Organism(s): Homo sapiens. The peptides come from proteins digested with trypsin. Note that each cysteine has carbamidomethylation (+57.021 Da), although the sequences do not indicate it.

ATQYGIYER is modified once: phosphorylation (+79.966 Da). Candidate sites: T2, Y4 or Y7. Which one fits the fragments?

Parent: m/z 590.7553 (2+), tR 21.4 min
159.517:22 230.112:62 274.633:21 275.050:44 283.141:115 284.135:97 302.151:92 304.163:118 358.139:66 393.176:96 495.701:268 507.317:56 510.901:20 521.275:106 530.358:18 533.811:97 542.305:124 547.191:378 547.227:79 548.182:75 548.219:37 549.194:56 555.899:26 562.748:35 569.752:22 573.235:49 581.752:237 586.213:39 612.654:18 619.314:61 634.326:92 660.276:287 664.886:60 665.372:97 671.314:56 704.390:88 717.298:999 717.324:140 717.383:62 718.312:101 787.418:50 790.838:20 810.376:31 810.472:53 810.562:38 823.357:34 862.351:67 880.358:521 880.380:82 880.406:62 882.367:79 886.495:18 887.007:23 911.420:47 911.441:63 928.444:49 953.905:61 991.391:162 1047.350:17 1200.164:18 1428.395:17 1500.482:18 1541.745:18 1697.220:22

The modification lies on Y7, hence ATQYGIY(ph)ER. Placement on Y7 fits y3 at 547.191, y4 at 660.276 and y5 at 717.298; placement on Y4 does not. Checked against y3 at 547.191, y5 at 717.298 and y6 at 880.358: Y7 fits, no fit for T2.

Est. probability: 0.99
Annotated peaks: TQ internal = 230.112, b3-H2O = 283.141, y2 = 304.163, TQY internal = 393.176, y7-H2O^2+ = 495.701, y3 = 547.191, precursor-H2O^2+ = 581.752, b6 = 634.326, y4 = 660.276, y5 = 717.298, y6-H2O = 862.351, y6 = 880.358, y7-NH3 = 991.391